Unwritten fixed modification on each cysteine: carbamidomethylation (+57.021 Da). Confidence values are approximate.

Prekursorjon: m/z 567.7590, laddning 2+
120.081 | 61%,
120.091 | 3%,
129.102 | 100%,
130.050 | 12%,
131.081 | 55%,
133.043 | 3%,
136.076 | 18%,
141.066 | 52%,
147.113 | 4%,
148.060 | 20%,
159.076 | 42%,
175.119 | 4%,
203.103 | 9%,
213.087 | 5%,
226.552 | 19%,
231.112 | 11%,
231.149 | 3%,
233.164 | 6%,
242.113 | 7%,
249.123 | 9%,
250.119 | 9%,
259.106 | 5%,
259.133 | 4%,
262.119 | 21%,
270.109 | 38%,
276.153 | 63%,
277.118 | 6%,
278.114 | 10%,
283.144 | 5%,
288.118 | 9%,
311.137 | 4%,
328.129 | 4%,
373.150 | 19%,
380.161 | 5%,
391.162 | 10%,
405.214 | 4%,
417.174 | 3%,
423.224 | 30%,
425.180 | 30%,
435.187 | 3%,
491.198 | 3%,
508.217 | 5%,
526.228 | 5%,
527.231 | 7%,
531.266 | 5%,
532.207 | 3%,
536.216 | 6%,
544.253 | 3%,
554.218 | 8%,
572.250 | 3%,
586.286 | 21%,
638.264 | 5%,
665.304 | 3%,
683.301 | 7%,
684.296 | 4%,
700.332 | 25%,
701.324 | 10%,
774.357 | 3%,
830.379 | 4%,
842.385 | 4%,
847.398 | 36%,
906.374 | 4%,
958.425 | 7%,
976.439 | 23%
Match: GTEFNYFKE
Confidence: 0.99
PTMs: none | Formula: C53H71N11O17 | Calculated mass: 1133.5029 Da | Cleavages seen: 7 of 8 | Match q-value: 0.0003 | Protein match: Peptide ABC transporter substrate-binding protein (CBS1_06675, A0ABX5QSF3) | Residues: 282-290 | Organism: Fervidobacterium changbaicum | Specificity: one end was not made by the enzyme
Peak identities:
Imm-F 120.081
y1-H2O 130.050
a2 131.081
Imm-Y 136.076
b2-H2O 141.066
y1 148.060
b2 159.076
internal EF-CO 249.123
internal NY-CO 250.119
internal EF-H2O 259.106
internal FN 262.119
b3-H2O 270.109
y2 276.153
internal EF 277.118
internal NY 278.114
internal YF-CO 283.144
b3 288.118
internal YF 311.137
internal EFN-H2O 373.150
internal EFN 391.162
y3-H2O 405.214
b4-H2O 417.174
y3 423.224
internal FNY 425.180
b4 435.187
b5-NH3 532.207
internal FNYF 572.250
y4 586.286
y5-NH3 683.301
y5 700.332
y6 847.398
y7-H2O 958.425
y7 976.439

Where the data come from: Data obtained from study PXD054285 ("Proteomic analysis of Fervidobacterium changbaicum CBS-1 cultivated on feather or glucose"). Source species: Fervidobacterium changbaicum. Bead-beating protein extraction, short SDS-PAGE migration, single band excision, cysteine alkylation, trypsin digestion; Exploris 480 data-dependent acquisition, label-free spectral counting. Recorded for this sample: strain: CBS-1; genome: CP026721. The enzyme used for digestion was trypsin. Data were collected on Orbitrap Exploris 480.